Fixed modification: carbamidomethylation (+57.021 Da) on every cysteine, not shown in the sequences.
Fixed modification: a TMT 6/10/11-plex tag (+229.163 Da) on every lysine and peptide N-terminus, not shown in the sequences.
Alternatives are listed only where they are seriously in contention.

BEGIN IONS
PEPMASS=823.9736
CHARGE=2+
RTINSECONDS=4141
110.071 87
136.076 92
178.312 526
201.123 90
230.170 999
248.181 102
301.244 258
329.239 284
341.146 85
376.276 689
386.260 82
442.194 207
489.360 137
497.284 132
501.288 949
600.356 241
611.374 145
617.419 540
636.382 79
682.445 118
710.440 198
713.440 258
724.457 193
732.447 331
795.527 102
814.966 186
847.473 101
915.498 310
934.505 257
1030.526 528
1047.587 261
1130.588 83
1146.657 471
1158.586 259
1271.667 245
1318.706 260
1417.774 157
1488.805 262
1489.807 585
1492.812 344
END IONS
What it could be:
1. VGDVLSDDQIK (confident)
PTMs: only the fixed ones
Molecular formula: C66[13C]8H125N15[15N]2O24
Theoretical neutral mass: 1645.9292 Da
Backbone bonds with an ion: 10 of 10
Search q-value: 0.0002
Observed mass: 1645.933 Da
Order not fixed by the main ion series: none
Marked peaks: 230.170 -> cleaved tag, 501.288 -> b3, 376.276 -> y1, 617.419 -> y3, 1030.526 -> b8, 1146.657 -> y8, 732.447 -> y4, 915.498 -> b7, 329.239 -> b1, 1047.587 -> y7, 1318.706 -> y10, 1158.586 -> b9, 301.244 -> a1, 713.440 -> b5, 934.505 -> y6, 1271.667 -> b10, 600.356 -> b4, 814.966 -> precursor-H2O++, 489.360 -> y2, 847.473 -> y5, 201.123 -> LS internal, 1130.588 -> a9, 386.260 -> b2

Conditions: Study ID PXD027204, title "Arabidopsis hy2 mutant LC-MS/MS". Organism: Arabidopsis thaliana. Seedlings lysed in urea/SDS buffer, FASP digestion, TMT6 labelling, offline pre-fractionation on Ultimate 3000, nano-LC-MS/MS on Orbitrap Fusion Lumos with EASY-nLC; Proteome Discoverer 2.1 and Scaffold Q+. Conditions of this sample: strain: Col-4; material: seedlings; genotype: wild type; medium: half-strength Murashige and Skoog, 1% sucrose, agar; fraction: 5. Protein cleavage by trypsin. Spectra were acquired by HCD fragmentation; the instrument was Orbitrap Fusion Lumos.